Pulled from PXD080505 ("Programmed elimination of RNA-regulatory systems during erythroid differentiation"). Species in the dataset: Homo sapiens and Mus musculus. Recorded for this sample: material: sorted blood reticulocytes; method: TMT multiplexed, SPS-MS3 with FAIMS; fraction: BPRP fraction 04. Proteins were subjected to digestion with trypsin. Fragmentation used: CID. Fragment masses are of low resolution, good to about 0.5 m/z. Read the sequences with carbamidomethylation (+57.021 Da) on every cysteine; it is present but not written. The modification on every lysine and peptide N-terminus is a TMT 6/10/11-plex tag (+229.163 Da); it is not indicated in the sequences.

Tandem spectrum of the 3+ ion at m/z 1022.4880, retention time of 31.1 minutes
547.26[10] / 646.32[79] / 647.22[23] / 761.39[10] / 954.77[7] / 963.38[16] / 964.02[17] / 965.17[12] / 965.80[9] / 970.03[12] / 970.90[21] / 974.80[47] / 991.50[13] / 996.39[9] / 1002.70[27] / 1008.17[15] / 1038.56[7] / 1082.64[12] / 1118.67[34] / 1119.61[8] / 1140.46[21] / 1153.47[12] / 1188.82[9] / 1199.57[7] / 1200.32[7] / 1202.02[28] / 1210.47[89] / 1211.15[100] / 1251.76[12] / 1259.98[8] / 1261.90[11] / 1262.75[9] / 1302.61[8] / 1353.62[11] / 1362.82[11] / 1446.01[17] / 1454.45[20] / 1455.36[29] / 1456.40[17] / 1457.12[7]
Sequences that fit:
1. LAETEETDKSETMETEDVPTSSR plus a sodium ion in place of a proton (+21.982 Da), site not determined (toss-up, 40%)
Observed mass: 3064.442 Da
Peak labels:
| m/z | ion |
|---|---|
| 1210.47 | b17++ |
| 646.32 | y6 |
| 974.80 | y15++ |
| 1118.67 | b8 |
| 647.22 | y6 isotope |
| 1446.01 | b22++ |
| 991.50 | y9 |
| 1082.64 | y17++ |
| 1153.47 | b16++ |
| 1261.90 | y20++ |
| 761.39 | y7 |
| 547.26 | y5 |
| 1119.61 | b8 isotope |
| 1259.98 | b18++ |